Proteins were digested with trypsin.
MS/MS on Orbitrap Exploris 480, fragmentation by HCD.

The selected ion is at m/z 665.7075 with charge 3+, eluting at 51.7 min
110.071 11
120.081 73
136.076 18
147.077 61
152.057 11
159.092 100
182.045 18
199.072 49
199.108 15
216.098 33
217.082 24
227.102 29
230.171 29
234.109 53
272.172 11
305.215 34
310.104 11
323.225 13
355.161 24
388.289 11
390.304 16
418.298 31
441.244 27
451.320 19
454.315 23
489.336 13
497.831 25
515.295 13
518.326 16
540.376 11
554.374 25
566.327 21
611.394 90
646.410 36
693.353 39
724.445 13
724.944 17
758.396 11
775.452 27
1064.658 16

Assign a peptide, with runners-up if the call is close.
(+304.21)-K(+304.21)GISLNPEQWSQ, probability 99%

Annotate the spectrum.
147.08 -> y(1) | 159.09 -> imm. W | 216.10 -> y(2)-H2O | 217.08 -> y(2)-NH3 | 234.11 -> y(2) | 305.22 -> tag ion | 355.16 -> int PEQ | 454.32 -> b(3)++ | 497.83 -> b(4)++ | 554.37 -> b(5)++ | 611.39 -> b(6)++ | 724.45 -> b(8)++ | 724.94 -> b(8)++ iso1

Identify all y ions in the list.
y1 and y2.

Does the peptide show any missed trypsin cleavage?
Yes; the enzyme missed 1, after K1.

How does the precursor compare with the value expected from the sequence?
The deviation from the calculated m/z of 665.7100 is -3.8 ppm.

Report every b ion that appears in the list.
b3, b4, b5, b6 and b8.